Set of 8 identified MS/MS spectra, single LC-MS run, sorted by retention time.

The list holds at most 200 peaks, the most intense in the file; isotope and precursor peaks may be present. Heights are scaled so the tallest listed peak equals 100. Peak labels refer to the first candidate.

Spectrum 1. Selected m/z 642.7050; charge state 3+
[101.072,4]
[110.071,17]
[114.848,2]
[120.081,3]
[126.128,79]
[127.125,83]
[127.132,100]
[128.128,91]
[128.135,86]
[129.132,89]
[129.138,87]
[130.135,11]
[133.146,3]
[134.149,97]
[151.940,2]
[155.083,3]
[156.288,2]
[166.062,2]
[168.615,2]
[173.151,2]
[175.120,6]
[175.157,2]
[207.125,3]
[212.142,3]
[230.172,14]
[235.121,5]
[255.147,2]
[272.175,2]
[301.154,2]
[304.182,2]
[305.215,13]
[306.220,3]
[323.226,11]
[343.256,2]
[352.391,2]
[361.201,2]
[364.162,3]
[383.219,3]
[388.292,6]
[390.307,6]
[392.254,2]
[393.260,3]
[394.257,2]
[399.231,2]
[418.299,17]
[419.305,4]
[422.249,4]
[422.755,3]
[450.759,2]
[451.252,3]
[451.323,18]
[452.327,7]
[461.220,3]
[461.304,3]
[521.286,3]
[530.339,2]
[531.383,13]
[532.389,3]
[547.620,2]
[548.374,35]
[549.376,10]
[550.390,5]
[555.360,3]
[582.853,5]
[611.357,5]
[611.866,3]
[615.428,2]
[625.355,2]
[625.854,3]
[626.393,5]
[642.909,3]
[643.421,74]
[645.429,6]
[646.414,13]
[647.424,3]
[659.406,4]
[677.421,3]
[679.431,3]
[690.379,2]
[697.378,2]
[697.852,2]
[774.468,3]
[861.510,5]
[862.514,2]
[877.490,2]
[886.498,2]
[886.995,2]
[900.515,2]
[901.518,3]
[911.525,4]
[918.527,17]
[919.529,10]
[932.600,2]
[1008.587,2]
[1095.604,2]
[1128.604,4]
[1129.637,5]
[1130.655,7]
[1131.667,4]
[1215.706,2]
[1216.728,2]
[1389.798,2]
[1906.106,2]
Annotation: 101.072 -> imm(Q); 110.071 -> imm(H); 126.128 -> reporter; 127.125 -> reporter; 127.132 -> reporter; 128.128 -> reporter; 128.135 -> reporter; 129.132 -> reporter; 129.138 -> reporter; 130.135 -> reporter; 133.146 -> reporter; 134.149 -> reporter; 155.083 -> int(GP); 207.125 -> int(PH-CO); 235.121 -> int(PH); 305.215 -> whole tag; 306.220 -> whole tag isotope; 364.162 -> int(PHE); 390.307 -> a1; 399.231 -> y4-NH3²⁺; 418.299 -> b1; 419.305 -> b1 isotope; 451.323 -> y1; 452.327 -> y1 isotope; 461.220 -> int(PPHE); 531.383 -> b2; 532.389 -> b2 isotope; 548.374 -> y2; 549.376 -> y2 isotope; 625.355 -> b9²⁺; 625.854 -> b9²⁺ isotope; 646.414 -> b3; 659.406 -> y3-H2O; 677.421 -> y3; 774.468 -> b4; 861.510 -> b5; 862.514 -> b5 isotope; 900.515 -> b6-H2O; 901.518 -> b6-NH3; 911.525 -> y5; 918.527 -> b6; 919.529 -> b6 isotope; 1008.587 -> y6; 1095.604 -> b8-NH3
Top candidate: (+304.21)-LIDQSGPPHEPK(+304.21), probability 99%
Formula: C74[13C]14H142N18[15N]4O25; Protein's organism: Mus musculus; Measured neutral mass: 1925.093 Da

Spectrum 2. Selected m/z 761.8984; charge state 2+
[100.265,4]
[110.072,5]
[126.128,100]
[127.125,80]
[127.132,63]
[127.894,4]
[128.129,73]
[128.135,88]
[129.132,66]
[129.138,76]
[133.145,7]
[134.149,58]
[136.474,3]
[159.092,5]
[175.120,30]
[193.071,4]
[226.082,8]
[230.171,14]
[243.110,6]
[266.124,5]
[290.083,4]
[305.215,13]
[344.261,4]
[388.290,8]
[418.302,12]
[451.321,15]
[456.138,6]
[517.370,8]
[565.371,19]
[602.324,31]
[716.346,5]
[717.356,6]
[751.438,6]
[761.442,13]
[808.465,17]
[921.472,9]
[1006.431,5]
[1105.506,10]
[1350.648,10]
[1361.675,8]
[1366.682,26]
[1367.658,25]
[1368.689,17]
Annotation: 126.128 -> reporter; 127.125 -> reporter; 127.132 -> reporter; 128.129 -> reporter; 128.135 -> reporter; 129.132 -> reporter; 129.138 -> reporter; 133.145 -> reporter; 134.149 -> reporter; 175.120 -> y1; 305.215 -> whole tag; 418.302 -> b1; 517.370 -> b2; 602.324 -> y5; 717.356 -> y6; 921.472 -> b5; 1006.431 -> y8; 1105.506 -> y9
Top candidate: (+304.21)-LVC(+57.02)EDVNVDR, probability 99%
Formula: C57[13C]7H108N16[15N]2O22S; Protein's organism: Mus musculus; Measured neutral mass: 1521.782 Da

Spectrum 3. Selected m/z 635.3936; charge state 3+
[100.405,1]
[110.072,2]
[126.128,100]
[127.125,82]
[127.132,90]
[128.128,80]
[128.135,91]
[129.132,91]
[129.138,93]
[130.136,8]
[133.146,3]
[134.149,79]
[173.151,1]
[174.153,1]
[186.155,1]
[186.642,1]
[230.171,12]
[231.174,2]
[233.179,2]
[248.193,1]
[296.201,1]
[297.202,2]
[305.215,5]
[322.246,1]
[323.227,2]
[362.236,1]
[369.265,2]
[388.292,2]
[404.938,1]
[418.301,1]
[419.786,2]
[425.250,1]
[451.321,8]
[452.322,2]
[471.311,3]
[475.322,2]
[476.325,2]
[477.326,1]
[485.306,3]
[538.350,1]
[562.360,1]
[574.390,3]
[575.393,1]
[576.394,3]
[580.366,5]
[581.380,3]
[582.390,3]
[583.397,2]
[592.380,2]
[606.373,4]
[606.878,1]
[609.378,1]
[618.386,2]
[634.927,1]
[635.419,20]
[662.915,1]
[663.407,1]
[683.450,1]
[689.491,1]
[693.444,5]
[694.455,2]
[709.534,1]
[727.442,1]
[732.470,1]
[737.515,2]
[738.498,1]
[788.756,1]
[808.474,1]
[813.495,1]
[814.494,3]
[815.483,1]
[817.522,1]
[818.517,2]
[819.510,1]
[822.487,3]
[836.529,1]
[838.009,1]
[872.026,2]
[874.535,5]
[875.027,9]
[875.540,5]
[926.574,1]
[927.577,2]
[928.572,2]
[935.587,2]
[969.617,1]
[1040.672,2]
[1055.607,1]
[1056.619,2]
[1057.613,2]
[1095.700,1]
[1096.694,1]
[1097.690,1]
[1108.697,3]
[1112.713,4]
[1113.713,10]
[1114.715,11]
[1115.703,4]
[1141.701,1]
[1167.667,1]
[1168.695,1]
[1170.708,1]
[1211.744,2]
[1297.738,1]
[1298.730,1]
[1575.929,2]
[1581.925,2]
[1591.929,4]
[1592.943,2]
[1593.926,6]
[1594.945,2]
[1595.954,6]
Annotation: 126.128 -> reporter; 127.125 -> reporter; 127.132 -> reporter; 128.128 -> reporter; 128.135 -> reporter; 129.132 -> reporter; 129.138 -> reporter; 130.136 -> reporter; 133.146 -> reporter; 134.149 -> reporter; 305.215 -> whole tag; 369.265 -> b1²⁺; 419.786 -> b2²⁺; 451.321 -> y1; 452.322 -> y1 isotope; 485.306 -> b3²⁺; 562.360 -> y2-H2O; 580.366 -> y2; 606.373 -> b5²⁺; 606.878 -> b5²⁺ isotope; 662.915 -> b6²⁺; 693.444 -> y3; 709.534 -> a1; 727.442 -> b7²⁺; 737.515 -> b1; 822.487 -> y4; 935.587 -> y5; 969.617 -> b3; 1167.667 -> y7; 1211.744 -> b5
Top candidate: (+304.21)-K(+304.21)TMLELEK(+304.21), probability 90%
Formula: C67[13C]21H153N13[15N]6O23S; Protein's organism: Mus musculus; Measured neutral mass: 1903.159 Da

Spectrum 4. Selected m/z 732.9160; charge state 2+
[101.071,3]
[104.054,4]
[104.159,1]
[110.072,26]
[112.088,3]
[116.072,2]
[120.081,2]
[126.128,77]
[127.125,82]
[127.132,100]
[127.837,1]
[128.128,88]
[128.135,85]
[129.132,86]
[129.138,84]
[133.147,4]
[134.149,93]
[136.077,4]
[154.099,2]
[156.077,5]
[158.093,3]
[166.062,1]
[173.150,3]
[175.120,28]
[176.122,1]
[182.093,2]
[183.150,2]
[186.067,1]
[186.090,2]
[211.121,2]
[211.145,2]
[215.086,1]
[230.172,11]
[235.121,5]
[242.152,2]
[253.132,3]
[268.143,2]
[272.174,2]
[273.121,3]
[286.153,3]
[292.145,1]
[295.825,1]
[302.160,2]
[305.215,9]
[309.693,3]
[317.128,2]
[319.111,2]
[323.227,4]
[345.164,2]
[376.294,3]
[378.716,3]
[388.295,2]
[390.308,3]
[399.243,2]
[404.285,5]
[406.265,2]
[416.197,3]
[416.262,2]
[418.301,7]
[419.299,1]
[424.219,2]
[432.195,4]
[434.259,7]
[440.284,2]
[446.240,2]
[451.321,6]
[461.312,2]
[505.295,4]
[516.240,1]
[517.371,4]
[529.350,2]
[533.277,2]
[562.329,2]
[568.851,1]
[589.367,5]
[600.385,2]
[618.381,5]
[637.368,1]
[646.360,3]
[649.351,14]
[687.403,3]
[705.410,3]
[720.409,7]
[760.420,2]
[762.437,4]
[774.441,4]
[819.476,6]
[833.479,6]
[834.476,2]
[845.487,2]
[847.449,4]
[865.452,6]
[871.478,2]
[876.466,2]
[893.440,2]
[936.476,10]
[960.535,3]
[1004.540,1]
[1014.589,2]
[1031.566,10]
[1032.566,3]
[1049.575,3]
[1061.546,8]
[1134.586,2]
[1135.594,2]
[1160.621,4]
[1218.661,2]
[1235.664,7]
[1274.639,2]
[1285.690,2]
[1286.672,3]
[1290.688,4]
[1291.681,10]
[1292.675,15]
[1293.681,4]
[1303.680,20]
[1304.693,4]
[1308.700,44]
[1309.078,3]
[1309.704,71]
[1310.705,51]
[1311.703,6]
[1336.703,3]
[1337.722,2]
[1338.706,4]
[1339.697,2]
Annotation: 101.071 -> imm(Q); 112.088 -> imm(R-NH3); 126.128 -> reporter; 127.125 -> reporter; 127.132 -> reporter; 128.128 -> reporter; 128.135 -> reporter; 129.132 -> reporter; 129.138 -> reporter; 133.147 -> reporter; 134.149 -> reporter; 158.093 -> y1-NH3; 175.120 -> y1; 176.122 -> y1 isotope; 286.153 -> y2-NH3; 305.215 -> whole tag; 319.111 -> int(SC(+57.02)A); 399.243 -> y3-NH3; 406.265 -> a1; 416.262 -> y3; 424.219 -> y7²⁺; 432.195 -> int(ALSC(+57.02)); 434.259 -> b1; 505.295 -> b2; 529.350 -> y4; 600.385 -> y5; 618.381 -> b3; 687.403 -> b4-H2O; 705.410 -> b4; 760.420 -> y6; 847.449 -> y7; 865.452 -> b5; 936.476 -> b6; 960.535 -> y8; 1031.566 -> y9; 1032.566 -> y9 isotope; 1049.575 -> b7; 1290.688 -> b9
Top candidate: (+304.21)-EALSC(+57.02)AILQR, probability 99%
Formula: C56[13C]7H110N16[15N]2O19S; Protein's organism: Mus musculus; Measured neutral mass: 1463.817 Da
Probable second peptide in the scan: (+304.21)-VGQMVISGVDR/2 at m/z 732.92, with 446.240 -> y4; 589.367 -> b3; 720.409 -> b4; 819.476 -> b5; 876.466 -> y8; 1061.546 -> y10

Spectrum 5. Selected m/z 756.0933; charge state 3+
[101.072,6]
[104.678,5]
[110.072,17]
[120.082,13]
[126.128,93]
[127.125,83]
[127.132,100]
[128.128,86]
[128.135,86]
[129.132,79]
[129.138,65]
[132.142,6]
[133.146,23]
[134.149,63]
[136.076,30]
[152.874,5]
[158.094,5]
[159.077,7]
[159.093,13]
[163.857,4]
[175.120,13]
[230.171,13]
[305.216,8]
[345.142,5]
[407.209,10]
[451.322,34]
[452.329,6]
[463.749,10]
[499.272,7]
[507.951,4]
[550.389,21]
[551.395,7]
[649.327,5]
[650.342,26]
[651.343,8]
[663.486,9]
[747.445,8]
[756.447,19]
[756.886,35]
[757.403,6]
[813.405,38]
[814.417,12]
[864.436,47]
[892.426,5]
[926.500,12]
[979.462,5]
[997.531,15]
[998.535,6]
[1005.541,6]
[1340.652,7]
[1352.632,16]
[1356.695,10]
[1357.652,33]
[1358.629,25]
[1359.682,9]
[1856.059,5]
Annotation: 126.128 -> reporter; 127.125 -> reporter; 127.132 -> reporter; 128.128 -> reporter; 128.135 -> reporter; 129.132 -> reporter; 129.138 -> reporter; 132.142 -> reporter; 133.146 -> reporter; 134.149 -> reporter; 136.076 -> imm(Y); 305.216 -> whole tag; 345.142 -> int(TGAD); 451.322 -> y1; 452.329 -> y1 isotope; 550.389 -> y2; 551.395 -> y2 isotope; 650.342 -> b4; 651.343 -> b4 isotope; 813.405 -> b5; 926.500 -> b6; 997.531 -> b7; 998.535 -> b7 isotope
Top candidate: (+304.21)-SSGNYLAVTGADYIVK(+304.21), probability 90%
Formula: C90[13C]14H166N20[15N]4O31; Protein's organism: Mus musculus; Measured neutral mass: 2265.258 Da

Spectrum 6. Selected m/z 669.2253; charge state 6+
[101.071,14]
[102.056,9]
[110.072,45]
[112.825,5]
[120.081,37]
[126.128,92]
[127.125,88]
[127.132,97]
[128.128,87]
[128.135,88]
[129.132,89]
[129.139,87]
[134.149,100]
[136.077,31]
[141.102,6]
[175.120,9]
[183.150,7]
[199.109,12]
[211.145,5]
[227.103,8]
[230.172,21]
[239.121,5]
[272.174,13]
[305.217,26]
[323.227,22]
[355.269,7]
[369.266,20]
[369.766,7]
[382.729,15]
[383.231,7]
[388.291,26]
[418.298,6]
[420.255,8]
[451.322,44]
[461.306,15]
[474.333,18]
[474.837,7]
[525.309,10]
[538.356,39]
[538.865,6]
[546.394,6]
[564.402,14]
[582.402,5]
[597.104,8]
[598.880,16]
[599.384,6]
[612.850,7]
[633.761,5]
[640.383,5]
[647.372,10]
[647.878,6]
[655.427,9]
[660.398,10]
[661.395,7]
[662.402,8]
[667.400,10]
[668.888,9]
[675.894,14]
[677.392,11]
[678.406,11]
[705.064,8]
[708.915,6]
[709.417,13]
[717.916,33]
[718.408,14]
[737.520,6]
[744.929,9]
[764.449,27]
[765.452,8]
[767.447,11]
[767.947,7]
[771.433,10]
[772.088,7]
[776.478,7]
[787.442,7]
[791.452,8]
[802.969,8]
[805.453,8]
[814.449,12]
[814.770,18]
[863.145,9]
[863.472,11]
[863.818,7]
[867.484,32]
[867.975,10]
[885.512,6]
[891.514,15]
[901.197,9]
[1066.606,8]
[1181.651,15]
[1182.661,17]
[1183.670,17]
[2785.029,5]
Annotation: 101.071 -> imm(Q); 102.056 -> imm(E); 110.072 -> imm(H); 120.081 -> imm(F); 126.128 -> reporter; 127.125 -> reporter; 127.132 -> reporter; 128.128 -> reporter; 128.135 -> reporter; 129.132 -> reporter; 129.139 -> reporter; 134.149 -> reporter; 305.217 -> whole tag; 369.266 -> b1²⁺; 369.766 -> b1²⁺ isotope; 382.729 -> y4²⁺; 383.231 -> y4²⁺ isotope; 451.322 -> y1; 474.333 -> b3²⁺; 474.837 -> b3²⁺ isotope; 538.356 -> y2; 598.880 -> y5²⁺; 599.384 -> y5²⁺ isotope; 655.427 -> y6²⁺; 660.398 -> b6²⁺; 667.400 -> y3; 708.915 -> b7-H2O²⁺; 717.916 -> b7²⁺; 737.520 -> b1; 764.449 -> y4; 765.452 -> y4 isotope; 767.447 -> b8²⁺; 767.947 -> b8²⁺ isotope; 771.433 -> b15³⁺; 802.969 -> b9²⁺; 814.449 -> b16³⁺; 867.484 -> b10²⁺
Top candidate: (+304.21)-K(+304.21)PLQEDDVAEIQHAEEFLIK(+304.21)PESK(+304.21), probability 90%
Formula: C156[13C]28H297N35[15N]8O54; Protein's organism: Mus musculus; Measured neutral mass: 4009.308 Da

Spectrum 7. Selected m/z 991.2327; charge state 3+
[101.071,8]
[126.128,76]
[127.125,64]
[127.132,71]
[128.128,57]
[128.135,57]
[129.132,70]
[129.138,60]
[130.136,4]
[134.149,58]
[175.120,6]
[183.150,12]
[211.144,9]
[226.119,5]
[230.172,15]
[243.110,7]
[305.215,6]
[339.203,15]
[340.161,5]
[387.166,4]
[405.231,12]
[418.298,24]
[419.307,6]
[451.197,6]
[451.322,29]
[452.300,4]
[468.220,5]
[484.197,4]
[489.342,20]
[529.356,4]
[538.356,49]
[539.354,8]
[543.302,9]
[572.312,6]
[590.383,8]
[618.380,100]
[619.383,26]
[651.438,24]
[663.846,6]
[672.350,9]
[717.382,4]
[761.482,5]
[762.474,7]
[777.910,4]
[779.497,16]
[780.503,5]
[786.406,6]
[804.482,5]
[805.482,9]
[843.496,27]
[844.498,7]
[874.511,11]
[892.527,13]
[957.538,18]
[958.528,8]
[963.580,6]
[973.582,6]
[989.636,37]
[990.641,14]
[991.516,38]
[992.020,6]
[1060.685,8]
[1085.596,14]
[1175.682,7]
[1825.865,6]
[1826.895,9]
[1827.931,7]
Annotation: 101.071 -> imm(Q); 126.128 -> reporter; 127.125 -> reporter; 127.132 -> reporter; 128.128 -> reporter; 128.135 -> reporter; 129.132 -> reporter; 129.138 -> reporter; 130.136 -> reporter; 134.149 -> reporter; 183.150 -> int(PI-CO); 211.144 -> int(PI); 226.119 -> int(PQ); 243.110 -> int(QN); 305.215 -> whole tag; 339.203 -> int(PIQ); 340.161 -> int(PQN); 387.166 -> int(QGNS); 418.298 -> b1; 451.322 -> y1; 468.220 -> int(PQNQ); 489.342 -> b2; 538.356 -> y2; 539.354 -> y2 isotope; 590.383 -> a3; 618.380 -> b3; 619.383 -> b3 isotope; 651.438 -> y3; 761.482 -> y4-H2O; 762.474 -> y4-NH3; 779.497 -> y4; 780.503 -> y4 isotope; 843.496 -> b5; 844.498 -> b5 isotope; 957.538 -> b6; 1060.685 -> y7; 1085.596 -> b7
Top candidate: (+304.21)-LAEPQNQGNSQVLLDAPIQLSK(+304.21), probability 99%
Formula: C118[13C]14H221N31[15N]4O41; Protein's organism: Mus musculus; Measured neutral mass: 2970.676 Da

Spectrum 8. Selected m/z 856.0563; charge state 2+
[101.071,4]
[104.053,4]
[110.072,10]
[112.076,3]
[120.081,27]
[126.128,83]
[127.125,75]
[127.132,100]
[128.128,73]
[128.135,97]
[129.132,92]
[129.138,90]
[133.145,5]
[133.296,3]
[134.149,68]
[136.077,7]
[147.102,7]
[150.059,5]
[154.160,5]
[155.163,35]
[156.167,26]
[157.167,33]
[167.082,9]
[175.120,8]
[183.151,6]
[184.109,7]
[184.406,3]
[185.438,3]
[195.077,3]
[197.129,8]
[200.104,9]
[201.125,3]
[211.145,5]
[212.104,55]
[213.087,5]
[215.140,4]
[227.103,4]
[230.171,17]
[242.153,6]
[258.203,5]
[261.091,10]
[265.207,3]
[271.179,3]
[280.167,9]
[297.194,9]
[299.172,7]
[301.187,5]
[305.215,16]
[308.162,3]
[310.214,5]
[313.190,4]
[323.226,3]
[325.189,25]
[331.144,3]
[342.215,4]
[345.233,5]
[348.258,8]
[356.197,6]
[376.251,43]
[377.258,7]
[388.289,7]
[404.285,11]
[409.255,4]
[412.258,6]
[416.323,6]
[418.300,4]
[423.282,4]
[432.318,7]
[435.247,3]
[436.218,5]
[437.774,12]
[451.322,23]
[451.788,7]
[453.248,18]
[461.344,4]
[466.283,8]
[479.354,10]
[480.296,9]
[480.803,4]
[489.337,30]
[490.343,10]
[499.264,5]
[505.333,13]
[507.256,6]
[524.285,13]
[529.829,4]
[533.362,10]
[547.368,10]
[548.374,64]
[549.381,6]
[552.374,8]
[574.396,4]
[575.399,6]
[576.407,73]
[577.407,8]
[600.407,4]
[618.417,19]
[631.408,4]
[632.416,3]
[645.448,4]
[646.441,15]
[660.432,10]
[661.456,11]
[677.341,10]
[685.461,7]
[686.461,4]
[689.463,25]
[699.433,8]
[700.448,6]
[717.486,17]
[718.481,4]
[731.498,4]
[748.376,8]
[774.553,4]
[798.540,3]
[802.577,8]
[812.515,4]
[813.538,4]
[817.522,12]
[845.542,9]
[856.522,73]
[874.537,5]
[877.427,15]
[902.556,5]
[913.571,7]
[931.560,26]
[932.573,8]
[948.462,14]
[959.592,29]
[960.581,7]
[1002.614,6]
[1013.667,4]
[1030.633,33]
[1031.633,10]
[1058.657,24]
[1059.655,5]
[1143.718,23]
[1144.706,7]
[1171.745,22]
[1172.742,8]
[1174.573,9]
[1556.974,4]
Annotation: 120.081 -> imm(F); 126.128 -> reporter; 127.125 -> reporter; 127.132 -> reporter; 128.128 -> reporter; 128.135 -> reporter; 129.132 -> reporter; 129.138 -> reporter; 133.145 -> reporter; 134.149 -> reporter; 305.215 -> whole tag; 348.258 -> a1; 376.251 -> b1; 451.322 -> y1; 461.344 -> a2; 489.337 -> b2; 490.343 -> b2 isotope; 552.374 -> y2; 685.461 -> b4; 686.461 -> b4 isotope; 699.433 -> y3; 798.540 -> b5; 812.515 -> y4; 913.571 -> y5
Top candidate: (+304.21)-ALPVLTLFTK(+304.21), probability 90%
Formula: C70[13C]14H141N13[15N]4O19; Protein's organism: Mus musculus; Measured neutral mass: 1710.098 Da

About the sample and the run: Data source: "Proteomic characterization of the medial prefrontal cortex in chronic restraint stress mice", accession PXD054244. Sample: Mus musculus. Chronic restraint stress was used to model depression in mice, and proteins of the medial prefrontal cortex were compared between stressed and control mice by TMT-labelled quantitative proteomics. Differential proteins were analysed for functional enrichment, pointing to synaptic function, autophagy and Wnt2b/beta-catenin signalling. Conditions of this sample: material: medial prefrontal cortex. Proteins were digested with trypsin. The instrument was Orbitrap Fusion Lumos.